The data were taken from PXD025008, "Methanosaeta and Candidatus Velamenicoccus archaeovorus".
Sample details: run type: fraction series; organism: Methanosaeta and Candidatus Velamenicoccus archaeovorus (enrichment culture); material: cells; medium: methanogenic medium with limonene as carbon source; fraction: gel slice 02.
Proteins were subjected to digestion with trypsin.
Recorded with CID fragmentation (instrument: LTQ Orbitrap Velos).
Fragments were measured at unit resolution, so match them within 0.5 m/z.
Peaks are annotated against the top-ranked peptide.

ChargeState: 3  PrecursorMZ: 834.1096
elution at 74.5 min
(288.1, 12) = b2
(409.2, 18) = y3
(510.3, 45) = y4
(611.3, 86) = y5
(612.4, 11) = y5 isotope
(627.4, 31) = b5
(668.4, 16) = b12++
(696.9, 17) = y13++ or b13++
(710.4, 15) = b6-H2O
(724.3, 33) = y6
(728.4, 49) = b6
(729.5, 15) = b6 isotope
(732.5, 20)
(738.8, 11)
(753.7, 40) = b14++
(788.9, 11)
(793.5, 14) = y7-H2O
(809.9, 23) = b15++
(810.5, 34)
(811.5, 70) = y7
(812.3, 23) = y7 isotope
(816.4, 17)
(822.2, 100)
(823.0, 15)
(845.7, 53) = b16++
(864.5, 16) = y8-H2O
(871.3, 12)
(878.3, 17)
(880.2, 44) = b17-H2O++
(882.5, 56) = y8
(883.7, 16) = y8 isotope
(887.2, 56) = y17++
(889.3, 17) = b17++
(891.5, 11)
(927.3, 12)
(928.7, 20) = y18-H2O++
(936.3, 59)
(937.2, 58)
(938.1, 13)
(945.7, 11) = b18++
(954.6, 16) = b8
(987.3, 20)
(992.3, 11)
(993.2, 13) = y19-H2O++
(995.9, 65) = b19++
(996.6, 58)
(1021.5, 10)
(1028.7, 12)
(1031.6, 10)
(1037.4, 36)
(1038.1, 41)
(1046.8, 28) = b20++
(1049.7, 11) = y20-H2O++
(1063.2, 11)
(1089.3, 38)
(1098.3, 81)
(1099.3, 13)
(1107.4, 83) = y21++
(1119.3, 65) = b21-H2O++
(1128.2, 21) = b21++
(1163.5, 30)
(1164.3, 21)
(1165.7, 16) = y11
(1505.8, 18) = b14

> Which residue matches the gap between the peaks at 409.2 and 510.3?
Subtraction gives 101.1, which matches the residue mass of threonine (T) (101.0).

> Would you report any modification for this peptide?
The answer is yes: propionamide on C2.

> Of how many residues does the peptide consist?
Its length is 23 residues.

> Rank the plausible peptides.
IC(+71.04)PIETPEGPNIGLIASLTTYAR
Confidence: very strong, 99%